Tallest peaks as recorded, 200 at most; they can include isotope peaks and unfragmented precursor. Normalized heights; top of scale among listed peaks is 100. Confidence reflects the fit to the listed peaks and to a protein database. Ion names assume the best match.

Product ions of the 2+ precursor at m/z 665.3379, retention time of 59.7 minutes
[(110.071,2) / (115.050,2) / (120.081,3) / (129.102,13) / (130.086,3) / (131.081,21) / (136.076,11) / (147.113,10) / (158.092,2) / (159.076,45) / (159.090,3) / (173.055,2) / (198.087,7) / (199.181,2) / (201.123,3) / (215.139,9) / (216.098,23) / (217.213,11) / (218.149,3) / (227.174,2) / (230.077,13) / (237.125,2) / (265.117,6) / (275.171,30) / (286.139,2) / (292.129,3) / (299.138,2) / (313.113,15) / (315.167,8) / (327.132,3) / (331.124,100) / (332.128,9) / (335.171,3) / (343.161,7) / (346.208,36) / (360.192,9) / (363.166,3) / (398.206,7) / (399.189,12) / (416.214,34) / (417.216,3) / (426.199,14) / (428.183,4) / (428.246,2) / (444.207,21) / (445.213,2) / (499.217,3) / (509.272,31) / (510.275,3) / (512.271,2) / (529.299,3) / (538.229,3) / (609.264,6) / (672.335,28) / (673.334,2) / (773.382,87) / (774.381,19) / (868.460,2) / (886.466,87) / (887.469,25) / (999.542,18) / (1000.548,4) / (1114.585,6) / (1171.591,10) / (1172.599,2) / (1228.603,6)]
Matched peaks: y1 (147.113); y2 (218.149); y3 (275.171); y4 (346.208); y5 (509.272); y6 (672.335); y7 (773.382); y8 (886.466); y9 (999.542); y10 (1114.585); y11 (1171.591); b2 (159.076); b3 (216.098); b4 (331.124); b5 (444.207); y1-H2O (129.102); y1-NH3 (130.086); y2-NH3 (201.123); y8-H2O (868.460); b3-H2O (198.087); b4-H2O (313.113); b5-H2O (426.199); a2 (131.081); a5 (416.214); internal GG (115.050); internal GD (173.055); internal II-CO (199.181); internal IT (215.139); internal II (227.174); internal GGD (230.077); internal TY-CO (237.125); internal TY (265.117); internal GDI (286.139); internal YAG (292.129); internal YY-CO (299.138); internal YY (327.132); internal GGDI (343.161); internal YAGA (363.166); internal TYY (428.183); internal TYYA (499.217); immonium Y (136.076); b4 13C (332.128); a5 13C (417.216); b5 13C (445.213); y5 13C (510.275); y6 13C (673.334); y7 13C (774.381); y8 13C (887.469); y9 13C (1000.548); y11 13C (1172.599)
Assignment: TGGDIITYYAGAK
Probability: 0.99
PTMs: none
Monoisotopic mass: 1328.6612 Da
Precursor mass error: +0.0 ppm
Share of listed intensity explained: 91%
Protein match: Phosphoribosylamine--glycine ligase (purD, A0AAX1K244)
Residues: 352-364

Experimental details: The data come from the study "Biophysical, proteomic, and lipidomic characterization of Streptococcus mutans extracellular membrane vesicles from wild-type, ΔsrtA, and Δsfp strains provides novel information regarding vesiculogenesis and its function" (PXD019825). Sample: Streptococcus mutans serotype C. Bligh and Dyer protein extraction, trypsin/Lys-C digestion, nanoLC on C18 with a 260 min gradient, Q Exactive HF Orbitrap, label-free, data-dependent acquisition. Proteolytic enzyme: trypsin. Analysis was carried out on Q Exactive HF.